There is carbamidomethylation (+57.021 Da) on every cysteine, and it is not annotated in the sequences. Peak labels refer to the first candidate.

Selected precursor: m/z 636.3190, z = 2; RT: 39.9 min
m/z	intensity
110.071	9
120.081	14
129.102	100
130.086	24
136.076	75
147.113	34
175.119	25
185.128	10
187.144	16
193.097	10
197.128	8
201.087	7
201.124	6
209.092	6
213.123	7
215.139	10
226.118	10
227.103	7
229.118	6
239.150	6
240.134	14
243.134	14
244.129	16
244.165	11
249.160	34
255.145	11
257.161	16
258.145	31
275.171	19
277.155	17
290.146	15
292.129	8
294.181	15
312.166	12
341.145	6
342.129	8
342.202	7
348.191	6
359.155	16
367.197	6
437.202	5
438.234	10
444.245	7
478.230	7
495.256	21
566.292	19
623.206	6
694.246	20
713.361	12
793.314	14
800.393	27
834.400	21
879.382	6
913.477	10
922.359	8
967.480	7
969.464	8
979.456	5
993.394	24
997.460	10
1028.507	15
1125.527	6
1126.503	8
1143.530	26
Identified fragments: 147.113 -> y1; 275.171 -> y2; 438.234 -> y3; 495.256 -> y4; 566.292 -> y5; 713.361 -> y6; 800.393 -> y7; 913.477 -> y8; 1028.507 -> y9; 1143.530 -> y10; 244.129 -> b2; 359.155 -> b3; 834.400 -> b8; 997.460 -> b9; 1125.527 -> b10; 129.102 -> y1-H2O; 130.086 -> y1-NH3; 257.161 -> y2-H2O; 258.145 -> y2-NH3; 478.230 -> y4-NH3; 1126.503 -> y10-NH3; 226.118 -> b2-H2O; 227.103 -> b2-NH3; 341.145 -> b3-H2O; 342.129 -> b3-NH3; 979.456 -> b9-H2O; 969.464 -> a9; 201.124 -> internal LS; 229.118 -> internal DL; 292.129 -> internal YQ; 348.191 -> internal LSF; 120.081 -> immonium F; 136.076 -> immonium Y
Candidates:
#1 KDDLSFAGYQK 0.99
PTMs: none
Elemental formula: C57H86N14O19
Monoisotopic mass: 1270.6194 Da
Precursor mass error: +3.2 ppm
Explained intensity: 62%
Source protein: Twinfilin-2 (TWF2, Q6IBS0)
Protein positions: 126-136
Organism: Homo sapiens
Residues the ladder does not order: none

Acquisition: organism=Homo sapiens. Recorded for this sample: clinical group: histologically normal; time: adult; material: platelets; extract: SDS-PAGE gel protein fractionation; method: gel fractionation, LTQ Orbitrap Elite; fraction: 17. Fragmentation was done with HCD.